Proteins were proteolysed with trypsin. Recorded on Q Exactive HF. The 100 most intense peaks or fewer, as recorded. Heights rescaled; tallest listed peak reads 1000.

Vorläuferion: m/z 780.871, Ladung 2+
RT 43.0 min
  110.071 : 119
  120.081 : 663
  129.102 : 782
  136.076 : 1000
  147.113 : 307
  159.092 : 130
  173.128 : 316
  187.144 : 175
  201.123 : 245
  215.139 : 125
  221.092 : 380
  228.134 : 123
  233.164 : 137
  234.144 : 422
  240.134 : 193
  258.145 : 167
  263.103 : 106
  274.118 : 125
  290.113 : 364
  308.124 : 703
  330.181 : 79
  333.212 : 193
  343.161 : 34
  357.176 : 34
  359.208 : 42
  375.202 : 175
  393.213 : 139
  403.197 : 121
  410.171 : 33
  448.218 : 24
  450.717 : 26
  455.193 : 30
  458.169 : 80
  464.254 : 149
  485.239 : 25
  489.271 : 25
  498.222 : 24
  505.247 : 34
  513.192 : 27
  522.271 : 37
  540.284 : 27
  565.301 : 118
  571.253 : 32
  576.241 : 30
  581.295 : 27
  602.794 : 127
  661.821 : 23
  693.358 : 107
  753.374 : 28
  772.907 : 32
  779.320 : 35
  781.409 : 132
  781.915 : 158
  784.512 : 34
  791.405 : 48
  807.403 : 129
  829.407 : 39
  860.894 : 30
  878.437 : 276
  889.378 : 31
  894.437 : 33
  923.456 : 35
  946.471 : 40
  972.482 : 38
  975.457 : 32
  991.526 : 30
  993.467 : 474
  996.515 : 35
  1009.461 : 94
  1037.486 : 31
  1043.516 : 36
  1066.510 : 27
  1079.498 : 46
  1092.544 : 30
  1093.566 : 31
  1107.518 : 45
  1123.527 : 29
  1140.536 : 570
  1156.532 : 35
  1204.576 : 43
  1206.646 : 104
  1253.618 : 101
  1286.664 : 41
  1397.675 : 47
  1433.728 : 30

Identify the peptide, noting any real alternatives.
YGSLFDANQTMVSK
Match probability: 99%

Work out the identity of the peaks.
120.081 F immonium
129.102 y1-H2O
136.076 Y immonium
147.113 y1
173.128 internal SL-CO
201.123 internal SL
221.092 b2
234.144 y2
240.134 internal GSL-H2O
258.145 internal GSL
263.103 internal FD
290.113 b3-H2O
308.124 b3
333.212 y3
403.197 b4-H2O
464.254 y4
565.301 y5
661.821 y12-H2O++
693.358 y6
807.403 y7
878.437 y8
975.457 y9-H2O
993.467 y9
1140.536 y10
1253.618 y11
1397.675 y13

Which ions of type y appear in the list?
y1, y2, y3, y4, y5, y6, y7, y8, y9, y10, y11 and y13.

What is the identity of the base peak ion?
The signal at m/z 136.076 is annotated Y immonium: the immonium ion of tyrosine.